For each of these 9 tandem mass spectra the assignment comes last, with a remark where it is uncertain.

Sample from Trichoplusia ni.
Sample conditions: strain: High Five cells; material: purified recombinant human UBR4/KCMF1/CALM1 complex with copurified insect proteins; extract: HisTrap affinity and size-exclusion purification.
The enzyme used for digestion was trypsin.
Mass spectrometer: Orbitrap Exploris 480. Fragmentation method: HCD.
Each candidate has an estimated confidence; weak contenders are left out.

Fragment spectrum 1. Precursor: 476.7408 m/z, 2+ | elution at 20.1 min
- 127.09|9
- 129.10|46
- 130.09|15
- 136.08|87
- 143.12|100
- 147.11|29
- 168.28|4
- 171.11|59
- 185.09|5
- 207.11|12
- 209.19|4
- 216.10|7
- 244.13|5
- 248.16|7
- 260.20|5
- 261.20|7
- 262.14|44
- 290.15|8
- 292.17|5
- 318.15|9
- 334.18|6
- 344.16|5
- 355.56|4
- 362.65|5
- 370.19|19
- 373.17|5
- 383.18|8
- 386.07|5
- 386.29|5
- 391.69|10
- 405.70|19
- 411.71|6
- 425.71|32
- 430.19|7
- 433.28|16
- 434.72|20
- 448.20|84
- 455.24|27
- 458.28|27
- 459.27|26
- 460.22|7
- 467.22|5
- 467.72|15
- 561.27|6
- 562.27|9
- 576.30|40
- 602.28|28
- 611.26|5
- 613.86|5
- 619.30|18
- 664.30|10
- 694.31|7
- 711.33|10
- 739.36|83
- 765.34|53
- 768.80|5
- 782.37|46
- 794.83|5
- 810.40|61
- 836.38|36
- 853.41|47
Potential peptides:
#1 VAYK(carb)GEDK: 65%
#2 (carb)-VAYKGEDK: 25%
Same sequence; the site is what is uncertain.
Fragment annotation, taking the likeliest candidate: {"129.10": "y1-H2O", "130.09": "y1-NH3", "136.08": "imm. Y", "143.12": "a2", "147.11": "y1", "171.11": "b2", "244.13": "y2-H2O", "262.14": "y2", "334.18": "b3", "373.17": "y3-H2O", "383.18": "y6-NH3++", "391.69": "y6++", "430.19": "y4-H2O", "448.20": "y4", "602.28": "y5-NH3", "619.30": "y5", "765.34": "y6-NH3", "782.37": "y6", "836.38": "y7-NH3", "853.41": "y7"}

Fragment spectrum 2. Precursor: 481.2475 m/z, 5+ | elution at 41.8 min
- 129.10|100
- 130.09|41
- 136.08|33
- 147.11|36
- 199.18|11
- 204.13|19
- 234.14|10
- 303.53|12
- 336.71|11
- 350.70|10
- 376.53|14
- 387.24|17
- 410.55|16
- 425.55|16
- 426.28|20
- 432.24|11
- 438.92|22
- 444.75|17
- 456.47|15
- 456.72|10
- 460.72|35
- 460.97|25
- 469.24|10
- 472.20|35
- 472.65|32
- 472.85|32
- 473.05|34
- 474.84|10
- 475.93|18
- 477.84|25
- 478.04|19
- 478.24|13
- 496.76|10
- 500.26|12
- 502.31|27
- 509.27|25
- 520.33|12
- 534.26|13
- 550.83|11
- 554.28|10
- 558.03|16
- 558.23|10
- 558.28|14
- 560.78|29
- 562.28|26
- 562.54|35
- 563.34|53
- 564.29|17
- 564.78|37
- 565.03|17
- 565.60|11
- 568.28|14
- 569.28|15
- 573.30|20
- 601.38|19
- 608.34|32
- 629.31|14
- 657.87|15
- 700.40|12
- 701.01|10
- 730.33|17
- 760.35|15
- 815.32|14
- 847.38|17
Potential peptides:
#1 (carb)-LLRHHYEQHQEDQARTLGK: 85%
Mass error: +0.5 ppm | Bond coverage: 12 of 18 | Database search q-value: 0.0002 | Protein match: Chromodomain-helicase-DNA-binding protein Mi-2 homolog isoform X1 (LOC113504594, A0A7E5WPT3)
Fragment annotation: {"129.10": "a1", "130.09": "y1-NH3", "136.08": "imm. Y", "147.11": "y1", "204.13": "y2", "350.70": "b5++", "387.24": "y7++", "426.28": "b3", "432.24": "b6++", "444.75": "y8++", "477.84": "precursor-NH3^5", "478.04": "precursor-NH3^5 isotope", "478.24": "precursor-NH3^5 2nd isotope", "496.76": "b7++", "500.26": "y9-H2O++", "509.27": "y9++", "558.23": "int(HYEQ)", "560.78": "b8++", "563.34": "b4", "564.29": "y10-H2O++", "564.78": "y10-NH3++", "568.28": "y14+++", "573.30": "y10++", "629.31": "b9++", "700.40": "b5"}

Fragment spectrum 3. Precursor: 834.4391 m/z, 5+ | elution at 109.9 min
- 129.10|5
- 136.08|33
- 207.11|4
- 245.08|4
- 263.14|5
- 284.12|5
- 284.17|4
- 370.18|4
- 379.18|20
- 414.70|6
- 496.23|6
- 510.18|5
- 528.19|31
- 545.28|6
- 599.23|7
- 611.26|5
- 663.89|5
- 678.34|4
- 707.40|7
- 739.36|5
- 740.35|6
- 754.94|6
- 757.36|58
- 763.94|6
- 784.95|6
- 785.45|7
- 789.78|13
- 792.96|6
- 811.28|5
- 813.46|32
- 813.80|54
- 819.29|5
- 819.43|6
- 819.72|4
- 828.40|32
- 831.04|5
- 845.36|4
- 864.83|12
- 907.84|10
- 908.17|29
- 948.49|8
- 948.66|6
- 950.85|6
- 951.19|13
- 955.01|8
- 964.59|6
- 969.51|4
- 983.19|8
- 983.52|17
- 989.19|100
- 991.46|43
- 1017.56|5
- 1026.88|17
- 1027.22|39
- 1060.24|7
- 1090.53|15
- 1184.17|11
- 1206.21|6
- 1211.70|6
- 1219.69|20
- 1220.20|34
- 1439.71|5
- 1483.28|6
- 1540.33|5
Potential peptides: not identified

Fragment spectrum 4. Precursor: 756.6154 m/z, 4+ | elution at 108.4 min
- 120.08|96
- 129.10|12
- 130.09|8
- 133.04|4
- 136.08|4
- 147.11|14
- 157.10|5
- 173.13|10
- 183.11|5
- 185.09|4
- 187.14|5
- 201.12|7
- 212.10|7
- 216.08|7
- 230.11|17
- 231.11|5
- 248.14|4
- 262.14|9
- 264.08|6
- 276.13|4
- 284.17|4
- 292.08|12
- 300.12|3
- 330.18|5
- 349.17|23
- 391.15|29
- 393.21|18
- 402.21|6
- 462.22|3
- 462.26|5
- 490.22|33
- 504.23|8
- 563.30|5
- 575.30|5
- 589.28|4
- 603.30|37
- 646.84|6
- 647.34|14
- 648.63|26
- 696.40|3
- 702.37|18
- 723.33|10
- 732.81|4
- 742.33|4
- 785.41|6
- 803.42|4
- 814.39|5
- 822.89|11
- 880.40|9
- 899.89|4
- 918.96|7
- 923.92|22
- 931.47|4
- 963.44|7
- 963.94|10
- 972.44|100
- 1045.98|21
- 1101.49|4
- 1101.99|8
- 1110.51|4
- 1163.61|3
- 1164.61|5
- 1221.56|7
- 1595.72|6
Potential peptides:
#1 C(cam)MVVIVTQFPSDQEMTRYIC(cam)TISDK isolated at M+2: 99%
Bond coverage: 17 of 24 | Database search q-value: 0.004 | Protein match: Ankyrin repeat domain-containing protein 17 isoform X1 (LOC113496677, A0A7E5VUF2)
Fragment annotation: {"120.08": "imm. F", "129.10": "y1-H2O", "130.09": "y1-NH3", "133.04": "a1", "136.08": "imm. Y", "147.11": "y1", "157.10": "int(PS-CO)", "173.13": "int(VT-CO)", "183.11": "int(VT-H2O)", "185.09": "int(PS)", "201.12": "int(VT)", "212.10": "int(TQ-H2O)", "230.11": "int(TQ)", "231.11": "int(MV)", "248.14": "int(QF-CO)", "262.14": "y2", "264.08": "a2", "276.13": "int(QF)", "292.08": "b2", "300.12": "int(PSD)", "330.18": "int(MVV)", "349.17": "y3", "391.15": "b3", "462.22": "a4", "462.26": "y4", "490.22": "b4", "563.30": "y5", "575.30": "a5", "603.30": "b5", "648.63": "y16+++", "702.37": "b6", "723.33": "y6", "785.41": "b7-H2O", "803.42": "b7", "822.89": "y13++", "880.40": "y14++", "923.92": "y15++", "931.47": "b8", "963.44": "y16-H2O++", "963.94": "y16-NH3++", "972.44": "y16++", "1045.98": "y17++", "1101.49": "y18-NH3++", "1101.99": "y18-NH3++ isotope", "1221.56": "b20-NH3++"}

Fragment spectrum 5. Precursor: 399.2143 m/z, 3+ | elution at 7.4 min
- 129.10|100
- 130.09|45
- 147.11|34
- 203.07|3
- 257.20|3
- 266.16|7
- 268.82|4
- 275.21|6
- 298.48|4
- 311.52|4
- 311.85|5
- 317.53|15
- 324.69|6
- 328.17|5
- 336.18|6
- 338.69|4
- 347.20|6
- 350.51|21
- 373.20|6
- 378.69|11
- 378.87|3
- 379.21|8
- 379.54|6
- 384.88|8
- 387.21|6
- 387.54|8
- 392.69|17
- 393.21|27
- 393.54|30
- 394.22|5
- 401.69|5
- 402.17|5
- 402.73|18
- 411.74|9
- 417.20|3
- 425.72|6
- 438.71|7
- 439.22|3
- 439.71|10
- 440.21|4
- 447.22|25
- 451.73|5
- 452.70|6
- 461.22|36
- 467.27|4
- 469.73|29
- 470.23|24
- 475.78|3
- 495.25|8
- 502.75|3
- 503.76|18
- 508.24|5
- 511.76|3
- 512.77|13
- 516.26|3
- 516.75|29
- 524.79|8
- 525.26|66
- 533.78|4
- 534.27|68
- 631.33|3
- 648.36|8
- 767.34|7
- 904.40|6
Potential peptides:
#1 (carb)-SDRPREHKK: 80%
Fragment annotation: {"129.10": "y1-H2O", "130.09": "y1-NH3", "147.11": "y1", "257.20": "y2-H2O", "275.21": "y2", "317.53": "y7+++", "328.17": "b5++", "392.69": "b6++", "393.21": "precursor-H2O+++", "393.54": "precursor-NH3+++", "402.17": "b3", "452.70": "b7-NH3++", "461.22": "b7++", "467.27": "y7-NH3++", "475.78": "y7++", "516.26": "b8-H2O++", "516.75": "b8-NH3++", "524.79": "y8-NH3++", "525.26": "b8++", "648.36": "int(PREHK)", "767.34": "b6-NH3", "904.40": "b7-NH3"}

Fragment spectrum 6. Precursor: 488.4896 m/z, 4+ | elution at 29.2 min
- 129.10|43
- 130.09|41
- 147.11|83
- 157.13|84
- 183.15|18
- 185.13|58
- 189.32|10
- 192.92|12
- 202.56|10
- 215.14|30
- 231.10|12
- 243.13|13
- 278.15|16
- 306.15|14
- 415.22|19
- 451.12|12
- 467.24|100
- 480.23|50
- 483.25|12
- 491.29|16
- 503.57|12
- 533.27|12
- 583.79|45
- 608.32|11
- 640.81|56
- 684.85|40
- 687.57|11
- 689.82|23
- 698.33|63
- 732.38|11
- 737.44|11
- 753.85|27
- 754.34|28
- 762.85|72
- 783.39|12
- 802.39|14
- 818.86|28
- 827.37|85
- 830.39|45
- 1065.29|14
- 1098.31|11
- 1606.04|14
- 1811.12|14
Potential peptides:
#1 IALEEN(deam)NTSRDSETRSK: 95%
Mass error: +0.1 ppm | Bond coverage: 9 of 16 | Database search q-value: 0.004 | Protein match: E3 SUMO-protein ligase RanBP2-like (LOC113492734, A0A7E5VD10)
Fragment annotation: {"129.10": "y1-H2O", "130.09": "y1-NH3", "147.11": "y1", "157.13": "a2", "185.13": "b2", "215.14": "int(LE-CO)", "231.10": "int(ET)", "243.13": "int(LE)", "491.29": "y4", "533.27": "y9++", "583.79": "y10++", "640.81": "y11++", "689.82": "y12-NH3++", "698.33": "y12++", "753.85": "y13-H2O++", "754.34": "y13-NH3++", "762.85": "y13++", "818.86": "y14-NH3++", "827.37": "y14++"}

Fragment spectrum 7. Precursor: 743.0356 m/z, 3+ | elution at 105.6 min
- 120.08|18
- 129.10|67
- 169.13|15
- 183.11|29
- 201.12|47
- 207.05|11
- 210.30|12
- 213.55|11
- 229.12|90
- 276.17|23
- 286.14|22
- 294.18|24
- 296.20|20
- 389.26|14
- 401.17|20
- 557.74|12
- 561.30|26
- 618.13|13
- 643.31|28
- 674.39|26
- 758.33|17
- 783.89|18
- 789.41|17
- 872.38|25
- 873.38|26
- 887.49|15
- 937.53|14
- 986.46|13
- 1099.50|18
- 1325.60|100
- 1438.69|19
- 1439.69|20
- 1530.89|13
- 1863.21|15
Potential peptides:
#1 IDLGDFKLPENLNDE(cam)YFK: 70%
Fragment annotation: {"120.08": "imm. F", "129.10": "y1-H2O", "201.12": "a2", "229.12": "b2", "276.17": "y2-H2O", "286.14": "int(DLG)", "294.18": "y2", "389.26": "int(FKL)", "401.17": "int(DLGD)", "643.31": "y4", "758.33": "y5", "783.89": "y12++", "789.41": "b7", "872.38": "y6", "873.38": "y6 isotope", "1099.50": "y8", "1325.60": "y10", "1438.69": "y11", "1439.69": "y11 isotope"}

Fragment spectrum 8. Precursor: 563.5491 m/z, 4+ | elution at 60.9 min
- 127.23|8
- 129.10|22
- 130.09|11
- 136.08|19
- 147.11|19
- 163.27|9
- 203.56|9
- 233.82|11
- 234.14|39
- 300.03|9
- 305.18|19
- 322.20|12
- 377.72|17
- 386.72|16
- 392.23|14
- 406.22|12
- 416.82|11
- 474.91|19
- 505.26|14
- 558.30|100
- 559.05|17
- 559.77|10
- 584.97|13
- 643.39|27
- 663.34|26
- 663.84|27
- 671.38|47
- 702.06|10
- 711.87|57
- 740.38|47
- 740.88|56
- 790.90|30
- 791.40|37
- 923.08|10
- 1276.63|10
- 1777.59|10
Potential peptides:
#1 (cam)-SRLSGLTGPTVRDVSYAEASK: 35%
Fragment annotation: {"129.10": "y1-H2O", "130.09": "y1-NH3", "136.08": "imm. Y", "147.11": "y1", "234.14": "y2", "305.18": "y3", "377.72": "b7-H2O++", "386.72": "b7++", "406.22": "b8-H2O++", "474.91": "y13+++", "505.26": "y5", "558.30": "b5", "559.05": "precursor-H2O++++", "643.39": "a6", "663.34": "y12++", "663.84": "y12++ isotope", "671.38": "b6", "711.87": "y13++", "740.38": "y14++", "740.88": "y14++ isotope", "790.90": "y15++", "791.40": "y15++ isotope"}

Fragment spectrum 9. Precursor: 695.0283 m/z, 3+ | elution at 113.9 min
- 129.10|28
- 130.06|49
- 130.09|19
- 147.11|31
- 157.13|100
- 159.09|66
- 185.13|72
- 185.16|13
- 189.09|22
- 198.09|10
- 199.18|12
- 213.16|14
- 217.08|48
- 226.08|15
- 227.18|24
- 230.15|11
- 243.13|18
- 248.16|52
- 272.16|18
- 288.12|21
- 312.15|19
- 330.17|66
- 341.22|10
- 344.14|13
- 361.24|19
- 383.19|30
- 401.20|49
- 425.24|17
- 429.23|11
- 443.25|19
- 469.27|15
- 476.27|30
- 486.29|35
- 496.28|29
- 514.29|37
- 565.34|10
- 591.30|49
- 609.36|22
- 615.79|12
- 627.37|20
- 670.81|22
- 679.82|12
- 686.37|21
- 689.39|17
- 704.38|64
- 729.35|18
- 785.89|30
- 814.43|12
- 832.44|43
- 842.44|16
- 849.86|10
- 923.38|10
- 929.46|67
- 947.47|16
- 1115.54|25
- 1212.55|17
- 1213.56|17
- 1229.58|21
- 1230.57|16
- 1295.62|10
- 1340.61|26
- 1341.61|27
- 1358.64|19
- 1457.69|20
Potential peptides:
#1 LASEILVQNWD(-h2o)GALDDLTK: 90%
Mass error: -0.1 ppm | Bond coverage: 15 of 18 | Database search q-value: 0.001 | Protein match: Eukaryotic translation initiation factor 3 subunit E (LOC113502235, A0A7E5WFR3)
Fragment annotation: {"129.10": "y1-H2O", "130.09": "y1-NH3", "147.11": "y1", "157.13": "a2", "159.09": "imm. W", "185.13": "b2", "185.16": "int(LV-CO)", "189.09": "int(SE-CO)", "199.18": "int(IL-CO)", "213.16": "int(LV)", "217.08": "int(SE)", "226.08": "int(D(-h2o)GA)", "227.18": "int(IL)", "230.15": "y2-H2O", "243.13": "int(EI)", "248.16": "y2", "272.16": "b3", "288.12": "int(ASE)", "312.15": "int(SEI-H2O)", "330.17": "int(SEI)", "341.22": "int(LVQ)", "344.14": "int(LDD)", "361.24": "y3", "383.19": "b4-H2O", "401.20": "b4", "443.25": "int(SEIL)", "476.27": "y4", "486.29": "a5", "496.28": "b5-H2O", "514.29": "b5", "591.30": "y5", "609.36": "b6-H2O", "627.37": "b6", "670.81": "y12-NH3++", "686.37": "y6-H2O", "704.38": "y6", "814.43": "y8-H2O", "832.44": "y8", "929.46": "y9", "1115.54": "y10", "1212.55": "y11-NH3", "1213.56": "y11-NH3 isotope", "1229.58": "y11", "1340.61": "y12-NH3", "1341.61": "y12-NH3 isotope"}